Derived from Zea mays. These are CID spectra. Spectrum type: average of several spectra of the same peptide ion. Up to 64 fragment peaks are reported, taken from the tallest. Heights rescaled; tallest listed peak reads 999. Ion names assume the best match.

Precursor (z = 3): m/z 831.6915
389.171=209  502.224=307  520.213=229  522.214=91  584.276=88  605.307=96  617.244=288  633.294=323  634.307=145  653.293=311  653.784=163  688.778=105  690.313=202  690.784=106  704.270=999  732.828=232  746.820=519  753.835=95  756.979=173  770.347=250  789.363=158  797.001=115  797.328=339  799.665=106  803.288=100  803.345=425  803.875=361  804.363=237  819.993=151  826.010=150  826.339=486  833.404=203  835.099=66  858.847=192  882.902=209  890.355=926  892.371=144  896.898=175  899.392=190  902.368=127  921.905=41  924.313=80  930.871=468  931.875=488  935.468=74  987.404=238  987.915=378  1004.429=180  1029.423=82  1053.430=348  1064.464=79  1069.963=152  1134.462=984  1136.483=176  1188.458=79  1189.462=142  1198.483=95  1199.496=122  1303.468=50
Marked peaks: 584.276 (y4+); 770.347 (y5+); 899.392 (y6+); 1188.458 (y8+); 1303.468 (y9+); 858.847 (y13++); 902.368 (y14++); 930.871 (y15++); 987.404 (y16++); 1134.462 (y18++); 1198.483 (y19++); 389.171 (b3+); 520.213 (b4+); 633.294 (b5+); 690.313 (b6+); 653.293 (b12++); 1189.462 (y19-H2O++); 605.307 (a5+); 826.010 (precursor-NH3+++); 634.307 (b5+ isotope); 653.784 (b12++ isotope); 987.915 (y16++ isotope)
Possible sequences:
- PQYMIGSGNNKDC(+57.02)EEWFFDR [secure]
Share of listed intensity explained: 36%
Order not shown by the fragments: G8-K11, C13-E14, F17-R20